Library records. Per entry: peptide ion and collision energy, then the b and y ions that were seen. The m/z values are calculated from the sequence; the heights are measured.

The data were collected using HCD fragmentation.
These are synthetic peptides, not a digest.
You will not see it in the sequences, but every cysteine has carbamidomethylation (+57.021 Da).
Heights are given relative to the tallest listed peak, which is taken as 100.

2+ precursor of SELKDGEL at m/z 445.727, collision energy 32
132.10	59	y1
217.08	89	b2
330.17	6	b3
433.19	3	y4
561.29	56	y5
573.29	7	b5
630.31	12	b6
674.37	100	y6
759.35	17	b7
803.41	3	y7

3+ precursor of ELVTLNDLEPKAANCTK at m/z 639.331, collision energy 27
147.11	2	y1
243.13	20	b2
248.16	1	y2
342.20	3	b3
445.23	8	y8++
509.75	1	y9++
522.23	1	y4
566.29	6	y10++
593.27	2	y5
623.81	9	y11++
664.31	3	y6
680.83	54	y12++
737.37	47	y13++
787.90	100	y14++
837.43	47	y15++
889.46	17	y8
1018.50	3	y9
1131.58	2	y10
1360.65	1	y12

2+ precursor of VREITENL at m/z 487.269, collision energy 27
132.10	30	y1
246.14	27	y2
256.18	5	b2
300.18	4	b5++
364.70	6	b6++
375.19	1	y3
385.22	5	b3
421.72	6	b7++
476.24	3	y4
498.30	43	b4
599.35	47	b5
728.39	100	b6
842.44	82	b7

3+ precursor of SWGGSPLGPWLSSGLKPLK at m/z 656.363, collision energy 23
274.12	22	b2
331.14	2	b3
357.25	1	y3
475.19	2	b5
641.88	2	y12++
746.95	21	y14++
790.46	4	y15++
818.97	8	y16++
829.51	1	y8
847.49	100	y17++

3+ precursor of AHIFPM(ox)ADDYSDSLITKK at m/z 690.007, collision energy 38
147.11	11	y1
209.10	100	b2
275.21	18	y2
283.66	14	b5++
322.19	76	b3
357.18	13	b6++
376.26	36	y3
469.26	58	b4
489.34	18	y4
566.31	5	b5
602.42	6	y5
689.46	14	y6
713.34	11	b6
784.38	3	b7
800.38	3	y14++
804.48	12	y7
891.51	23	y8
899.41	2	b8
1014.43	9	b9
1054.58	6	y9
1169.60	4	y10
1284.63	3	y11
1355.67	3	y12

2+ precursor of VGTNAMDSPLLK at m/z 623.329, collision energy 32
147.11	29	y1
157.10	22	b2
258.14	13	b3
260.20	23	y2
372.19	5	b4
373.28	3	y3
443.22	10	b5
470.33	43	y4
494.76	3	y9++
545.28	2	y10++
557.37	54	y5
672.39	71	y6
776.32	1	b8
803.43	100	y7
874.47	62	y8
986.46	2	b10
988.51	36	y9
1089.56	9	y10
1146.58	29	y11

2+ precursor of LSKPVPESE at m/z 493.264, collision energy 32
148.06	67	y1
201.12	11	b2
235.09	100	y2
311.70	9	b6++
329.22	8	b3
461.19	75	y4
525.34	27	b5
657.31	12	y6
751.43	15	b7
785.40	24	y7
838.47	7	b8
872.44	34	y8

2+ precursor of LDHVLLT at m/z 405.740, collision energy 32
120.07	87	y1
233.15	8	y2
366.18	93	b3
465.25	100	b4
578.33	57	b5
691.41	5	b6

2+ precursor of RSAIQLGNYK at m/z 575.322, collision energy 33
147.11	52	y1
244.14	2	b2
278.66	16	b5++
310.18	56	y2
315.18	9	b3
335.21	9	b6++
363.72	8	b7++
420.74	3	b8++
424.22	13	y3
428.26	34	b4
481.24	24	y4
497.27	2	y9++
502.27	10	b9++
556.32	74	b5
594.32	14	y5
669.40	32	b6
722.38	5	y6
726.43	54	b7
835.47	2	y7
840.47	100	b8
906.50	2	y8
993.54	4	y9
1003.53	20	b9

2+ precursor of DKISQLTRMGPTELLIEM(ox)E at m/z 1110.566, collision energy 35
148.06	19	y1
244.13	36	b2
295.10	91	y2
357.21	42	b3
424.14	27	y3
444.25	6	b4
537.22	9	y4
572.30	8	b5
664.85	9	b12++
685.39	10	b6
729.37	100	b13++
785.92	83	b14++
786.44	38	b7
842.46	57	b15++
899.00	9	b16++
942.54	22	b8
963.52	11	b17++
1053.05	22	y18++
1073.58	13	b9
1130.60	20	b10

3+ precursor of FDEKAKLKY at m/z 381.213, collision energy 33
182.08	100	y1
263.10	24	b2
276.18	16	y4++
310.18	82	y2
375.75	37	y6++
392.15	3	b3
423.26	36	y3
440.27	34	y7++
480.78	5	b8++
497.78	78	y8++
551.36	33	y4
622.39	65	y5
750.49	38	y6